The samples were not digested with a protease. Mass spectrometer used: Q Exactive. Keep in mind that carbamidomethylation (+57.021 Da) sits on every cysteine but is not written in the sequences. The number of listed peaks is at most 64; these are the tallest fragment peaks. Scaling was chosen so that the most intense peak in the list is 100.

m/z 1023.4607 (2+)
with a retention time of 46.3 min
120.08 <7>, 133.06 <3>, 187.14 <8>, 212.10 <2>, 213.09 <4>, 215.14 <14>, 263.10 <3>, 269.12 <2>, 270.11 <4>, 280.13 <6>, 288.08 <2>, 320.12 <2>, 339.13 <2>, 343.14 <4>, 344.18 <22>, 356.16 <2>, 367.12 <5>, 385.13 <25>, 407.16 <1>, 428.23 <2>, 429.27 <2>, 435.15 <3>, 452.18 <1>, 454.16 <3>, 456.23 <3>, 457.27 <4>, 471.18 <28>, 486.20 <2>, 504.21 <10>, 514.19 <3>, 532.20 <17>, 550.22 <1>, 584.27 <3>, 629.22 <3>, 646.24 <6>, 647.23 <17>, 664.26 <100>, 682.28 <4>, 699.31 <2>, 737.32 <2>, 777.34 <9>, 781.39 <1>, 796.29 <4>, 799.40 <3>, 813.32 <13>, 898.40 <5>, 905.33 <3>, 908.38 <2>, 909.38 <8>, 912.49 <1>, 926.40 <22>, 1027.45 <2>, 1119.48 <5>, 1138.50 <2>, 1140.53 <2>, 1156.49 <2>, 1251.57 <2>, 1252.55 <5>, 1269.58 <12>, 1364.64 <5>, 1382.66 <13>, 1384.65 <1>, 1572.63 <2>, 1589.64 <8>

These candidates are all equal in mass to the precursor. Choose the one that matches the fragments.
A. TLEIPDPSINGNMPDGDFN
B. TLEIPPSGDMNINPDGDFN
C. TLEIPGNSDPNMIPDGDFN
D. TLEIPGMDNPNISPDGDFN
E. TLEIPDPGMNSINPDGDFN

C, which is TLEIPGNSDPNMIPDGDFN. Matched b and y ions by option: 9 for A, 9 for B, 13 for C, 9 for D and 9 for E.

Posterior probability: 0.99
What each peak is:
664.26: y6
471.18: internal-PGNSD
385.13: internal-PDGD
344.18: b3
532.20: internal-PDGDF
647.23: y6-NH3
215.14: b2
1382.66: b13
1269.58: b12
777.34: y7
187.14: a2
1589.64: y15
120.08: imm(F)
280.13: y2
646.24: y6-H2O
1119.48: y10
1252.55: b12-NH3
1364.64: b13-H2O
270.11: internal-PDG
343.14: internal-PNM
213.09: internal-DP
457.27: b4
456.23: internal-PNMI
133.06: y1
435.15: y4-NH3
263.10: y2-NH3
288.08: internal-DGD
269.12: internal-PGN
320.12: internal-GDF
1572.63: y15-NH3
356.16: internal-PGNS
908.38: y8
212.10: internal-PN
1251.57: b12-H2O
429.27: a4
452.18: y4